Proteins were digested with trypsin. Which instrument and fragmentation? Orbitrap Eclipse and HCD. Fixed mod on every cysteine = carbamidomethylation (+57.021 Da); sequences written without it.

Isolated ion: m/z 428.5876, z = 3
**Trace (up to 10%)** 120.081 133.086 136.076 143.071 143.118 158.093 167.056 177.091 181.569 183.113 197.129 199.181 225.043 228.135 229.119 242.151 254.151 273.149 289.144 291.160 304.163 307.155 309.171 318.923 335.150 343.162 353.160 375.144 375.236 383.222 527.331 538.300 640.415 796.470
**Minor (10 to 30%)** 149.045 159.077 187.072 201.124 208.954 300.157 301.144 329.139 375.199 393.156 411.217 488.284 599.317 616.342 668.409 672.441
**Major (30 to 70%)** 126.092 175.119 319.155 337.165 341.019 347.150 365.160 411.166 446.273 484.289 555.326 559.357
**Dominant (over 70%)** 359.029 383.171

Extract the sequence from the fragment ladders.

The precursor is at m/z 428.5876, its charge is 3+, and its neutral mass is 1282.741 Da.

y series, C-terminal end first, starting from the mass of water plus a proton (19.018):
y1 175.119: +156.101 = R
y2 304.163: +129.044 = E
y3 375.199: +71.036 = A
y4 488.284: +113.085 = L/I
y5 616.342: +128.058 = Q
The whole peptide (MH+) lies 667.41 above the last y ion, matching a gap, not read here

b ions read from the N-terminal end; the starting point is a proton (1.007):
b(n) 484.289: +483.282 = a gap, not read here
b(n) 555.326: +71.037 = A
b(n) 668.409: +113.083 = L/I
b(n) 796.470: +128.061 = Q

These singly charged ions give only part of the sequence: {483.282}ALQLAER. L stands for leucine or isoleucine, which have the same mass.

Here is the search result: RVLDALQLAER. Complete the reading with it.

- RVLD: calculated 483.281, observed 483.282
Calculated mass 1282.736 Da; observed 1282.741 Da.

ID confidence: near certain, 99%
Fragment matches: b2-NH3++ 120.081, y1-NH3 158.093, y1 175.119, int. LDA 300.157, y2 304.163, y3 375.199, b8-H2O++ 446.273, b4 484.289, y4 488.284, a5 527.331, b5-NH3 538.300, b5 555.326, y5-NH3 599.317, y5 616.342, a6 640.415, b6 668.409, b7 796.470